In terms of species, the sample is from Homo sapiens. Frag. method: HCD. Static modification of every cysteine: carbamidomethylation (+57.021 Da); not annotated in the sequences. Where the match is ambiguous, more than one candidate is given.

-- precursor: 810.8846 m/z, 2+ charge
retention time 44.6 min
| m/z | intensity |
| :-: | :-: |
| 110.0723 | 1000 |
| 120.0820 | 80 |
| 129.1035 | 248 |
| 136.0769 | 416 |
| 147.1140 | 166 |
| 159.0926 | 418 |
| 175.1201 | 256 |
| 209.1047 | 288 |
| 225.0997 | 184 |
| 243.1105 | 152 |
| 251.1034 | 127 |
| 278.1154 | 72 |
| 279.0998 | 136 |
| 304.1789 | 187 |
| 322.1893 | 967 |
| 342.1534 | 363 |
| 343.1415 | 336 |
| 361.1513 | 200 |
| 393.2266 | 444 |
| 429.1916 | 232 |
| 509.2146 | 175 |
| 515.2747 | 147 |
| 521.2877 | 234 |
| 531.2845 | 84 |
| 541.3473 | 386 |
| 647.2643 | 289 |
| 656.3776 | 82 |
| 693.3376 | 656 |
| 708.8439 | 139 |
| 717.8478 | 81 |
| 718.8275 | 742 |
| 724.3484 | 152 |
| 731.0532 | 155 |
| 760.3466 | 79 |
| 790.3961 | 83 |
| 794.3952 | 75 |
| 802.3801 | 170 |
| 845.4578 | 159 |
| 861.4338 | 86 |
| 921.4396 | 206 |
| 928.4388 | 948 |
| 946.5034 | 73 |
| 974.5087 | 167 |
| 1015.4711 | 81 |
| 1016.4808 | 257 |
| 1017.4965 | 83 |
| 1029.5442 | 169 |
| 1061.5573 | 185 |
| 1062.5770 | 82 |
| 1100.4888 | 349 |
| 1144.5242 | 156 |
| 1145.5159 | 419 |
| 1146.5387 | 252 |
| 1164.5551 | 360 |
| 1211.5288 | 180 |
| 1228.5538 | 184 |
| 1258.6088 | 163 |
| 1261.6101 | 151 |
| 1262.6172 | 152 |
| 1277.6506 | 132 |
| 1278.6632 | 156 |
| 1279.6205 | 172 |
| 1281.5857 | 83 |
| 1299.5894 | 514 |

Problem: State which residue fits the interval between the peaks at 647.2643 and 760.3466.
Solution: With a residue mass of 113.0841, leucine or isoleucine (L/I) matches the gap of 113.0823.

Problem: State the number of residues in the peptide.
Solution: 15 residues.

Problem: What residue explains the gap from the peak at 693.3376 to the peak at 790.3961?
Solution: With a residue mass of 97.0528, proline (P) matches the gap of 97.0585.

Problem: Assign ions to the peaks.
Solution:
mz,ion
342.1534,y2
429.1916,y3
647.2643,y5
760.3466,y6
928.4388,y8
1100.4888,y10
1228.5538,y11
1299.5894,y12
718.8275,y13++
322.1893,b3
393.2266,b4
521.2877,b5
693.3376,b7
790.3961,b8
861.4338,b9
974.5087,b10
1061.5573,b11
531.2845,b11++
1279.6205,b13
708.8439,b14++
1211.5288,y11-NH3
1281.5857,y12-H2O
304.1789,b3-H2O
1261.6101,b13-H2O
802.3801,precursor-NH3++
209.1047,internal HA
225.0997,internal SH
110.0723,imm(H)
159.0926,imm(W)
1262.6172,b13-H2O M+1

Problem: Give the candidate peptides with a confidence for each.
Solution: ALHAQGDPALSMSHW
Probability correct: 99%

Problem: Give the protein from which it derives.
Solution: Protein farnesyltransferase subunit beta (FNTB, P49356), residues 314 to 328.

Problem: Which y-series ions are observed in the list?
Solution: y2, y3, y5, y6, y8, y10, y11, y12 and y13.

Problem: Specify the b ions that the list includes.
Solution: b3, b4, b5, b7, b8, b9, b10, b11, b13 and b14.